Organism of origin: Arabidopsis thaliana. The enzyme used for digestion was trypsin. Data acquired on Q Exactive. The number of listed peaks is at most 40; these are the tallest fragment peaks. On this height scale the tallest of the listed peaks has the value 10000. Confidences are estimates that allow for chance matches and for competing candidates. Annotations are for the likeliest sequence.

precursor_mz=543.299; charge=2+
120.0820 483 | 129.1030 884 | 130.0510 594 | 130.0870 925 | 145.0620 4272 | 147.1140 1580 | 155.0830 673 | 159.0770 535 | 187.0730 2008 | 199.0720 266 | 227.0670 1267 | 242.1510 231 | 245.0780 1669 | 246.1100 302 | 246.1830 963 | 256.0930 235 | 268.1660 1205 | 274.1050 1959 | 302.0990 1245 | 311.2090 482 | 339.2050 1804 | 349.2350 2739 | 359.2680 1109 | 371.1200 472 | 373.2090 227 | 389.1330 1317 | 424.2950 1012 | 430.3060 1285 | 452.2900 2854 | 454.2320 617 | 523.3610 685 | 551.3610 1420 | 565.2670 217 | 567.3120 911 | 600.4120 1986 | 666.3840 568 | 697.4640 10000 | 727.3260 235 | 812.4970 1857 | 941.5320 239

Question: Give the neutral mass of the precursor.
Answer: The calculation (m/z − 1.00728) × 2 returns 1084.583 Da.

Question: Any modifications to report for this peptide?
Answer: No modifications to list.

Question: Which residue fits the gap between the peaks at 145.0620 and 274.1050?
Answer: Subtraction gives 129.0430, which matches the residue mass of glutamate (E) (129.0426).

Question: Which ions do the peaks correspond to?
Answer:
ion	m/z
y1 +K	147.11
y2 +V	246.18
y3 +L	359.27
y4 +A	430.31
y6 +GL	600.41
y7 +P	697.46
y7²⁺	349.24
y8 +D	812.50
y9 +E	941.53
b2 +SG	145.06
b3 +E	274.11
b4 +D	389.13
b8	727.33
y1-H2O	129.10
y1-NH3	130.09
b3-H2O	256.09
b4-H2O	371.12
a3	246.11
int(PG)	155.08
int(GE-CO)	159.08
int(GE)	187.07
int(ED-H2O)	227.07
int(GLA)	242.15
int(ED)	245.08
int(PGL)	268.17
int(GED)	302.10
int(PGLA)	339.21
int(PGLAL)	452.29
int(PGLALV)	551.36

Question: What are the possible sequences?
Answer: SGEDPGLALVK (prob. 99%)

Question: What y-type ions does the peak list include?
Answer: y1, y2, y3, y4, y6, y7, y8 and y9.

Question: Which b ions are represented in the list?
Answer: b2, b3, b4 and b8.